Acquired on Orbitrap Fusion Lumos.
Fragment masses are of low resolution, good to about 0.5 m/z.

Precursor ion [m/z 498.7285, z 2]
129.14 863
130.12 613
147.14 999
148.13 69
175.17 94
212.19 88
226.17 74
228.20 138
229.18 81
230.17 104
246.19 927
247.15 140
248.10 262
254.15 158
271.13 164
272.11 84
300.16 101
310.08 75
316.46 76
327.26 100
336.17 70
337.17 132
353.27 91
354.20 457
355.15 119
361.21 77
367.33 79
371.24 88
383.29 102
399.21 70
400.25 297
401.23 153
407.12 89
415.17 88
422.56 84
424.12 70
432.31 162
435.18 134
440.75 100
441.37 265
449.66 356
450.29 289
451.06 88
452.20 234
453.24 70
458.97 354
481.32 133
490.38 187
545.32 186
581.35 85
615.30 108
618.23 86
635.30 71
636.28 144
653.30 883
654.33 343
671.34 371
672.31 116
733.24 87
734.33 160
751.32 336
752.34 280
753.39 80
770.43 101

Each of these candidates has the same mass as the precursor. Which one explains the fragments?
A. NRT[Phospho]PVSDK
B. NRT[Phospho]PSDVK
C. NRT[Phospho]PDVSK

Choice B, NRT[Phospho]PSDVK. Matched b and y fragment ions: 5 for A, 9 for B and 5 for C.

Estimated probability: 99%
Peak labels:
129.14  y1-H2O
147.14  y1
226.17  b4-H3PO4++
228.20  y2-H2O
246.19  y2
254.15  b2-NH3
271.13  b2
354.20  b3-H3PO4
355.15  b3-H3PO4 13C
361.21  y3
424.12  a3
435.18  b3-NH3
449.66  precursor-H3PO4++
452.20  b3
453.24  b3 13C
545.32  y5
618.23  b5-H2O
636.28  b5
653.30  b6-H3PO4
654.33  b6-H3PO4 13C
733.24  b6-H2O
751.32  b6